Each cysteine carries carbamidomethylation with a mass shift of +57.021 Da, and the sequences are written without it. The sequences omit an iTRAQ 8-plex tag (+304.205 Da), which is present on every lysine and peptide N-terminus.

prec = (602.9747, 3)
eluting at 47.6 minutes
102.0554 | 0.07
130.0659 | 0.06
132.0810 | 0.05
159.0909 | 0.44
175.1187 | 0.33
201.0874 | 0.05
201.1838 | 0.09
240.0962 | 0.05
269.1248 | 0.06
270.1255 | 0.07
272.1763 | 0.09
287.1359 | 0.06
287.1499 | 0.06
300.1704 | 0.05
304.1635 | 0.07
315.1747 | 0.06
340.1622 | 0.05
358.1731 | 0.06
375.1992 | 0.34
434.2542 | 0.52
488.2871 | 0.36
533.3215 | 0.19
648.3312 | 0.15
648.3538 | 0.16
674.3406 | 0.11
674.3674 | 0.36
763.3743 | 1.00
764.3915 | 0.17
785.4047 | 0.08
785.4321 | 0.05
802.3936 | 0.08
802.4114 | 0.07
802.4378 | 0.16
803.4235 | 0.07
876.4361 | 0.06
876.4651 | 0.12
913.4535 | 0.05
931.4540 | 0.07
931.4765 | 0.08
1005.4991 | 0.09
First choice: EVDDLEQWIAER [very strong]
Mods: only the fixed ones
Formula: C72[13C]7H123N20[15N]O27
Bond coverage: 11 of 11
From protein: Spectrin beta chain (SPTBN1, A0ABI7VQT8)
Residues: 1708-1719
Order not shown by the fragments: none
Fragment ions:
m/z 175.1187: y1
m/z 304.1635: y2
m/z 375.1992: y3
m/z 488.2871: y4
m/z 674.3674: y5
m/z 802.4114: y6
m/z 931.4540: y7
m/z 434.2542: b1
m/z 533.3215: b2
m/z 648.3538: b3
m/z 763.3743: b4
m/z 876.4651: b5
m/z 1005.4991: b6
m/z 287.1359: y2-NH3
m/z 358.1731: y3-NH3
m/z 785.4047: y6-NH3
m/z 913.4535: y7-H2O
m/z 201.0874: int AE
m/z 272.1763: int WI-CO
m/z 300.1704: int WI
m/z 102.0554: imm(E)
m/z 159.0909: imm(W)

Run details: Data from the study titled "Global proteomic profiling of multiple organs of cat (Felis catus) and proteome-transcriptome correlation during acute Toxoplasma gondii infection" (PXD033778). The sample was sourced from Felis catus. The sample: time: 7 days post-infection. Enzymatic digestion was performed using trypsin. Instrument = TripleTOF 5600.